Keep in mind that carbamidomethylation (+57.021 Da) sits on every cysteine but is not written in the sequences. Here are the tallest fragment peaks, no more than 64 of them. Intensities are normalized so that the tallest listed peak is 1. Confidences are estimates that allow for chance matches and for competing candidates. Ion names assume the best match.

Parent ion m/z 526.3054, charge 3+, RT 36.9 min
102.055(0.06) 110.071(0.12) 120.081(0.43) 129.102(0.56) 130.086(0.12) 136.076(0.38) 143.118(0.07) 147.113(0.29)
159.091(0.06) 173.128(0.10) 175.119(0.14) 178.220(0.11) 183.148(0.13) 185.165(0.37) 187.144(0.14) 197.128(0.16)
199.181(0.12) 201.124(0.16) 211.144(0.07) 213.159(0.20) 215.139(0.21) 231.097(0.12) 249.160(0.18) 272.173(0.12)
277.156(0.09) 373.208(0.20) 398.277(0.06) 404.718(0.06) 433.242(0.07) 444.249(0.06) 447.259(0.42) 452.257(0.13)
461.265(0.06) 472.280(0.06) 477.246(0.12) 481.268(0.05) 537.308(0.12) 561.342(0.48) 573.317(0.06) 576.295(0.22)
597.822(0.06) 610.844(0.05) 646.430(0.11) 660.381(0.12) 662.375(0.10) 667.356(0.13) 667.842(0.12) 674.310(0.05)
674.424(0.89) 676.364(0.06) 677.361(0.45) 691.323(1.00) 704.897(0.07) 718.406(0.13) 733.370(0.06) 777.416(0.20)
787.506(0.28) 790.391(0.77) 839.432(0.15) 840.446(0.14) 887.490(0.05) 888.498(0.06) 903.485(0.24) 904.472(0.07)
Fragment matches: {"147.113": "y1 +K", "447.259": "y4 +SNV", "576.295": "y5 +E", "691.323": "y6 +D", "790.391": "y7 +V", "903.485": "y8 +I", "452.257": "y8 2+", "398.277": "b4", "561.342": "b5 +Y", "674.424": "b6 +I", "787.506": "b7 +I", "129.102": "y1-H2O", "130.086": "y1-NH3", "674.310": "y6-NH3", "211.144": "b2-NH3", "272.173": "b5-H2O 2+", "646.430": "a6", "185.165": "internal-IV-CO", "213.159": "internal-IV", "249.160": "internal-YI-CO", "277.156": "internal-YI", "433.242": "internal-VAVY", "102.055": "immonium E", "136.076": "immonium Y"}
Candidates, best first:
1. KVAVYIIVDESNVK (prob. 99%)
PTMs: none | Matched intensity: 60% | Bond coverage: 8 of 13 | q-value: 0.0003 | Stretches of unproven order: K1-V4, S11-V13

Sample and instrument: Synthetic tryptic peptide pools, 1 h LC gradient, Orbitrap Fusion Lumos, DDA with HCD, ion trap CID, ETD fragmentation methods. Sample conditions: run type: standard; material: synthetic tryptic peptide pool. MS2 fragmentation method: HCD. The sample consists of synthetic peptides.